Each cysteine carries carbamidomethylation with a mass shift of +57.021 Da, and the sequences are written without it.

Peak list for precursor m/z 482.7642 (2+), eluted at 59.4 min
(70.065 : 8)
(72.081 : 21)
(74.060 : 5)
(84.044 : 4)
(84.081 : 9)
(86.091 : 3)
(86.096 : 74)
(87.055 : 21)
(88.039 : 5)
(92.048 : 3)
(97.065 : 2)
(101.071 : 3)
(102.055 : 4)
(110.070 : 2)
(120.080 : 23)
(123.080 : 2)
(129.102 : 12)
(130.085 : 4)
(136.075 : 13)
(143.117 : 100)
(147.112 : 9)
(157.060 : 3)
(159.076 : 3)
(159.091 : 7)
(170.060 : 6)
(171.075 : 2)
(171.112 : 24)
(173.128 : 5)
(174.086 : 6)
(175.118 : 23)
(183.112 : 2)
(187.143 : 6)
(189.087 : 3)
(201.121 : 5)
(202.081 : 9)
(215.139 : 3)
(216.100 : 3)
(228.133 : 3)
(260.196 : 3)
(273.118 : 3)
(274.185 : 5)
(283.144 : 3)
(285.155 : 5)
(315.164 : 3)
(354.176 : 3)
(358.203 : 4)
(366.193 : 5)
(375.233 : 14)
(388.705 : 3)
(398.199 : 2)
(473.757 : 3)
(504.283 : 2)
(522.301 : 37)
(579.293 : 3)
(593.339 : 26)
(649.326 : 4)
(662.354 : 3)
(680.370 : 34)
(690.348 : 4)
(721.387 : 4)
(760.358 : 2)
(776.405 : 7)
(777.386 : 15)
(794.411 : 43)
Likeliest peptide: GLNSAFTVR
Chance of being right: 0.99
Next best: -
Calculated monoisotopic mass: 963.5138 Da
Matched intensity: 78%
Bond coverage: 7 of 8
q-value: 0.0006
Residues whose order the peaks leave open: G1-L2
Peak assignments: 175.118: y1, 274.185: y2, 375.233: y3, 522.301: y4, 593.339: y5, 680.370: y6, 794.411: y7, 171.112: b2, 285.155: b3, 358.203: y3-NH3, 662.354: y6-H2O, 776.405: y7-H2O, 777.386: y7-NH3, 388.705: y7-H2O²⁺, 354.176: b4-H2O, 143.117: a2, 473.757: precursor-H2O²⁺, 159.076: int SA, 173.128: int TV-CO, 174.086: int NS-CO, 183.112: int TV-H2O, 201.121: int TV, 202.081: int NS, 228.133: int LN, 273.118: int NSA, 315.164: int LNS, 72.081: imm. V, 74.060: imm. T, 86.096: imm. L/I, 87.055: imm. N, 120.080: imm. F

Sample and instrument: Recorded for this sample: organism: bacterioplankton community (unclassified bacteria); material: seawater, 0.2-3 µm filter fraction (free-living bacteria); setting: coastal North Sea, 1 m depth, spring phytoplankton bloom; time: sampling day 7; time of day: 9 pm (late); fraction: gel slice 20. The digestion used trypsin. The instrument was Q Exactive, and the fragmentation method was HCD.